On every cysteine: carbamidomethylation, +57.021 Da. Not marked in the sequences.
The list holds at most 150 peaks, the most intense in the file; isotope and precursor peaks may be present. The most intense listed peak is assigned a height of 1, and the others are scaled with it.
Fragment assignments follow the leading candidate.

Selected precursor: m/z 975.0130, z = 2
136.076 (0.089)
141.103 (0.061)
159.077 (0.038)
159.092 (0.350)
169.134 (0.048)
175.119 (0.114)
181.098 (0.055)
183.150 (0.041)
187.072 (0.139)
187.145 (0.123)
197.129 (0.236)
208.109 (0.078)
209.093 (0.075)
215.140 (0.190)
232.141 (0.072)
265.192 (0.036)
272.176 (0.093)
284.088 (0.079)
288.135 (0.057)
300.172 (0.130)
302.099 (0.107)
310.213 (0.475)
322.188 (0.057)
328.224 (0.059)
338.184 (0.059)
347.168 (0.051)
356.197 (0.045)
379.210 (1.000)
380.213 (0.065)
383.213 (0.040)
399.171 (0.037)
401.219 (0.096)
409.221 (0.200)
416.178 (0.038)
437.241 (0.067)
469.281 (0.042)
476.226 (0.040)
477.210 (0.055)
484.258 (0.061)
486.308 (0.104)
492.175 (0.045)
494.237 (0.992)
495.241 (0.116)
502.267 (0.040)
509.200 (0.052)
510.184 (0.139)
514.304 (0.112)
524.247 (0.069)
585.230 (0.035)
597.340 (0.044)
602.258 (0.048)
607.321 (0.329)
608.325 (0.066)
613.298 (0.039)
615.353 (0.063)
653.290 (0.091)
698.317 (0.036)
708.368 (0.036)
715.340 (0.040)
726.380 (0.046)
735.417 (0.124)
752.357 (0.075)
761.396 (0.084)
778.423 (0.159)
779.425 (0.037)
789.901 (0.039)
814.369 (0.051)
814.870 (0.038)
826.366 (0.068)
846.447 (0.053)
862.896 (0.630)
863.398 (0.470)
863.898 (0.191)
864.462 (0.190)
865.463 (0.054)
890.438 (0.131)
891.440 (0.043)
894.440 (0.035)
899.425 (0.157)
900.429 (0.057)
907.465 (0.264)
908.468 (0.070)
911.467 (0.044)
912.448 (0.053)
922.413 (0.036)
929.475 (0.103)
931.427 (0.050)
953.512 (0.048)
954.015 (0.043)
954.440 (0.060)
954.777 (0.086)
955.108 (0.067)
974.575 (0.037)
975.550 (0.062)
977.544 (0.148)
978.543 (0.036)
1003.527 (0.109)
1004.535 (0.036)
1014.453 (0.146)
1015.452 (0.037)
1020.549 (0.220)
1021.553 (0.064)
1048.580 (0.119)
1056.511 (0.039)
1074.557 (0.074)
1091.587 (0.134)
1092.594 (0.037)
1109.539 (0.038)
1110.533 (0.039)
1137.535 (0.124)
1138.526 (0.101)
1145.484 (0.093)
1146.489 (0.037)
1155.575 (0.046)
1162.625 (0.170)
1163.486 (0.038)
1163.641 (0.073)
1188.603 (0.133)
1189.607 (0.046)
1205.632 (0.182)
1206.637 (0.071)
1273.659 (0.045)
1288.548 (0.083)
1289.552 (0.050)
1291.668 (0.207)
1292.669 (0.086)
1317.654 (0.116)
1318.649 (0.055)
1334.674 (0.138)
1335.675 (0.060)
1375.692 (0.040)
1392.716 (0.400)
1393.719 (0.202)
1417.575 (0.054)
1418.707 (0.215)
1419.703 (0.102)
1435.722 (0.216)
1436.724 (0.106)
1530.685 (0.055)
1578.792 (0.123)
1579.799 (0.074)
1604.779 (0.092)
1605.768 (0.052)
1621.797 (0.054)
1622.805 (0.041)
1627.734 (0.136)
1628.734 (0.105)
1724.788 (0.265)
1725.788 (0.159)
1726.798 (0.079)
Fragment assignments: no assignments
Best candidate: unknown
Observed mass: 1948.011 Da

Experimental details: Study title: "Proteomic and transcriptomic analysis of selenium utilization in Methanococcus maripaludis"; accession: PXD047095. The origin of the sample is Methanococcus maripaludis. The study asks which genes and proteins of the methanogenic archaeon Methanococcus maripaludis respond to selenium supply. Five replicate cultures grown with selenite (culture 0) were serially passaged eight times in selenium-free medium (cultures 1 to 8), and the proteome and transcriptome of selenium-adequate and selenium-depleted cells were compared. Selenium sources and putative transporter mutants were further tested with a reporter strain. The proteins underwent trypsin digestion. Peptides were fragmented with HCD and the spectra were recorded on Q Exactive.